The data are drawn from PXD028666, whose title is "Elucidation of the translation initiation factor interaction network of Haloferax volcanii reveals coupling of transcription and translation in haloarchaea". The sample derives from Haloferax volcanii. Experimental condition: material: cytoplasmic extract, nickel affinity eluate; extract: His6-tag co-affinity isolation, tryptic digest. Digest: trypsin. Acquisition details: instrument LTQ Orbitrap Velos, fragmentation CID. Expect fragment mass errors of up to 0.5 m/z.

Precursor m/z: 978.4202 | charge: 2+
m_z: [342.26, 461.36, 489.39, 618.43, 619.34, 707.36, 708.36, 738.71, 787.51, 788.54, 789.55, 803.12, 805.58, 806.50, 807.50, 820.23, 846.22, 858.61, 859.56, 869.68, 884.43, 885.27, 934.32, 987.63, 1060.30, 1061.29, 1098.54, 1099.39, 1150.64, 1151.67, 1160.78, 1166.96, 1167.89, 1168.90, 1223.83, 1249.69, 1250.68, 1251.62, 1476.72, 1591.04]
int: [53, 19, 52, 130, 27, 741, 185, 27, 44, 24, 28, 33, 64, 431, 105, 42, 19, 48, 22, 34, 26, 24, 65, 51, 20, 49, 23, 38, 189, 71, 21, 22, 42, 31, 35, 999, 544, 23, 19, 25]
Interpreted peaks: {"y(6)": 707.36, "y(7) +V": 806.50, "y(9) +EY": 1098.54, "b(6)": 787.51, "b(7) +A": 858.61, "b(8) +E": 987.63, "b(9) +Y": 1150.64, "b(10) +V": 1249.69, "b(14)^2+": 869.68, "y(7)-NH3": 789.55, "y(6) iso1": 708.36, "y(7) iso1": 807.50, "b(7) iso1": 859.56, "b(10) iso1": 1250.68}
Call: ARDEWEAEYVPEDFEA
ID confidence: near certain
Alternatives: none in contention
Calculated mass: 1954.8221 Da | Precursor error: +1.9 ppm | Backbone bonds with an ion: 6 of 15 | From protein: Helix-turn-helix transcriptional regulator (FQA18_07410, A0A558GBW2) | Position in protein: 80-95 | Species: Haloferax volcanii | Neutral mass: 1954.826 Da | Residues whose order the peaks leave open: A1-E6, P11-F14, E15-A16